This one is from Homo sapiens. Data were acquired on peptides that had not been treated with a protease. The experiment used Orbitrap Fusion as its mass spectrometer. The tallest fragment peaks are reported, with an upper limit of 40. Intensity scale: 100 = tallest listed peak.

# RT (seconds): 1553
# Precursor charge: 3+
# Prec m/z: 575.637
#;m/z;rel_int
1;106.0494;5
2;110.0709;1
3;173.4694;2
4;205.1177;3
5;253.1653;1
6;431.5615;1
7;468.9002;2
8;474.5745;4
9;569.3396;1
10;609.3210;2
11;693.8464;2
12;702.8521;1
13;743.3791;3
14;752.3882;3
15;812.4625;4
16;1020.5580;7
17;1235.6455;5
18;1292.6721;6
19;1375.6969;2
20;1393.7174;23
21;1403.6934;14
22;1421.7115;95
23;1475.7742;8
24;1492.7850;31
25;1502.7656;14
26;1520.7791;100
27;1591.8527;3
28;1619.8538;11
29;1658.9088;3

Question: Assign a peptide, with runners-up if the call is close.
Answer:
1) IRLGEKDAHSQGEVVS (high)

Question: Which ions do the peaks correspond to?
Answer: y_1 (106.0494), y_2 (205.1177), b_5 (569.3396), b_7 (812.4625), b_9 (1020.5580), b_11 (1235.6455), b_12 (1292.6721), b_13 (1421.7115), b_14 (1520.7791), b_15 (1619.8538), b_2-NH3 (253.1653), b_11-H2O²⁺ (609.3210), b_13-H2O (1403.6934), b_13-NH3²⁺ (702.8521), b_14-H2O (1502.7656), b_14-NH3²⁺ (752.3882), a_13 (1393.7174), a_14 (1492.7850), a_15 (1591.8527), imm H (110.0709)

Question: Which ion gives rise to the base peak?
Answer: What appears at m/z 1520.7791 is b_14, namely the first 14 residues (IRLGEKDAHSQGEV), charge 1+.